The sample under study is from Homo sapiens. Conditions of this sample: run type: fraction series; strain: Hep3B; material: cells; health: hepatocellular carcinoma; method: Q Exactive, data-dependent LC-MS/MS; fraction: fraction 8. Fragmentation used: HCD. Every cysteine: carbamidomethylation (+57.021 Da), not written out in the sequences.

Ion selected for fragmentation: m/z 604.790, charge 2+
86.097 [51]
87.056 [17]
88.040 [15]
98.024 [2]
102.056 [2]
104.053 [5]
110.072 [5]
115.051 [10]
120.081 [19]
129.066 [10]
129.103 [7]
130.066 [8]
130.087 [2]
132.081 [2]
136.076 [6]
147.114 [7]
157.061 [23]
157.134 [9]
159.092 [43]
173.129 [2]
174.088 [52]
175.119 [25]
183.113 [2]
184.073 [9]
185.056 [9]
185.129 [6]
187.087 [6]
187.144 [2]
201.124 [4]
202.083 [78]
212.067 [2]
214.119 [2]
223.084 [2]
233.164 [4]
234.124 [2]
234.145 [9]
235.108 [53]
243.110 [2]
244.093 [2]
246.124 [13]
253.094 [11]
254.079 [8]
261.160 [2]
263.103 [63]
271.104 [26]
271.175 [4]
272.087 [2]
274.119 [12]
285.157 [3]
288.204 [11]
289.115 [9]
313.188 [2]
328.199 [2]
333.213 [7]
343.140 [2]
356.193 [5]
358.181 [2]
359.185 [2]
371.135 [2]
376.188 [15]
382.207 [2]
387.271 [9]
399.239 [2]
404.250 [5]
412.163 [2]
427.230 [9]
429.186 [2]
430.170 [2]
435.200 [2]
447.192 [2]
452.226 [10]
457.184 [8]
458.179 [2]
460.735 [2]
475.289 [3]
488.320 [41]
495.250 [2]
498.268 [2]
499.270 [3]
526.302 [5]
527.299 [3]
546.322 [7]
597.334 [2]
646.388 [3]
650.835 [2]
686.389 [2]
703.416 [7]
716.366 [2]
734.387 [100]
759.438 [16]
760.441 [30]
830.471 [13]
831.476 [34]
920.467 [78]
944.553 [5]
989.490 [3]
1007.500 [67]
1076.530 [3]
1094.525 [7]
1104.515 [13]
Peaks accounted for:
ion	m/z
y1 +R	175.119
y2 +I	288.204
y3 +V	387.271
y4 +T	488.320
y6 +MD	734.387
y7 +W	920.467
y7^2	460.735
y8 +S	1007.500
y9 +S	1094.525
b2 +NS	202.083
b3 +S	289.115
y2-NH3	271.175
y6-NH3^2	359.185
y7-NH3^2	452.226
y8-H2O	989.490
y8-H2O^2	495.250
y9-H2O	1076.530
b2-H2O	184.073
b2-NH3	185.056
b3-H2O	271.104
b3-NH3	272.087
b4-H2O	457.184
a1	87.056
a2	174.088
int. TV-CO	173.129
int. TV-H2O	183.113
int. TV	201.124
int. SW-CO	246.124
int. SW	274.119
int. MDTV	447.192
imm(L/I)	86.097
imm(D)	88.040
imm(M)	104.053
imm(W)	159.092
Call: NSSWMDTVIR
Confidence in the match: 99%
Elemental formula: C51H81N15O17S | Monoisotopic mass: 1207.5656 Da | Cleavages seen: 8 of 9 | From protein: Dihydrolipoyllysine-residue acetyltransferase component of pyruvate dehydrogenase complex, mitochondrial (DLAT, P10515) | Residues: 495-504 | Taxon: Homo sapiens
Likely also present: DFLAGGVAAAVSK/2 at m/z 603.33, with y1 147.114, y2 234.145, b2 263.103, y3 333.213, b3 376.188, y4 404.250, y5 475.289, y6 546.322, y9 759.438, y10 830.471